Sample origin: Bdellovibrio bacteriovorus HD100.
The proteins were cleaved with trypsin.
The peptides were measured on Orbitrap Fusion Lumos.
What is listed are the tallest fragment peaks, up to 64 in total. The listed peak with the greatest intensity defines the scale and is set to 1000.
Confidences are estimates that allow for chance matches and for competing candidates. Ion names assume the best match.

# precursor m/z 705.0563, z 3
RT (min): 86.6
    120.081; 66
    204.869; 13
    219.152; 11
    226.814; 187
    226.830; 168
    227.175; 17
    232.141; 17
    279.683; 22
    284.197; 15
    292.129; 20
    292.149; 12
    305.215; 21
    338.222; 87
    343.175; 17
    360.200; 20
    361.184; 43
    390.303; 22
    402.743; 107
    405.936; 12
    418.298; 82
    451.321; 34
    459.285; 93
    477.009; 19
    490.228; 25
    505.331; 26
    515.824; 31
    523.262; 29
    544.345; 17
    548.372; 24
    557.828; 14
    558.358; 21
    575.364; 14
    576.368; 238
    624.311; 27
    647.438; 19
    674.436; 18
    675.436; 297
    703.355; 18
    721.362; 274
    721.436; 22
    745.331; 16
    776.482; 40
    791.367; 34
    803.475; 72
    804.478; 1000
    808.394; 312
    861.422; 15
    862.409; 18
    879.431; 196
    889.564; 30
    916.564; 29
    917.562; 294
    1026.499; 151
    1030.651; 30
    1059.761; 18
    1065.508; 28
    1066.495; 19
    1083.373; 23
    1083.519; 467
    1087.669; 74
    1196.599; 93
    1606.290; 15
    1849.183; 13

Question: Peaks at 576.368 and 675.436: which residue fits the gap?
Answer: The step is 99.068; valine (V) has residue mass 99.068 and matches it.

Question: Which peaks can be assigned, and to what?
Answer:
232.14 y2
360.20 y3
523.26 y4
624.31 y5
721.36 y6
361.18 y6^2
808.39 y7
879.43 y8
1026.50 y9
1083.52 y10
1196.60 y11
418.30 b1
505.33 b2
576.37 b3
675.44 b4
804.48 b5
917.56 b6
1030.65 b7
1087.67 b8
343.18 y3-NH3
703.36 y6-H2O
791.37 y7-NH3
861.42 y8-H2O
862.41 y8-NH3
1065.51 y10-H2O
1066.50 y10-NH3
558.36 b3-H2O
390.30 a1
548.37 a3
647.44 a4
776.48 a5
889.56 a6
227.18 int. II
284.20 int. IIG
292.13 int. YQ
490.23 int. PTYQ
120.08 imm(F)
305.22 whole tag

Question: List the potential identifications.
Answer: (+304.21)-ISAVEIIGFASPTYQGR, probability 0.99

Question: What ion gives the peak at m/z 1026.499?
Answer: m/z 1026.499 is assigned as y9, that is, the last 9 residues (FASPTYQGR), charge 1+.

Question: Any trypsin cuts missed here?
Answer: There are none.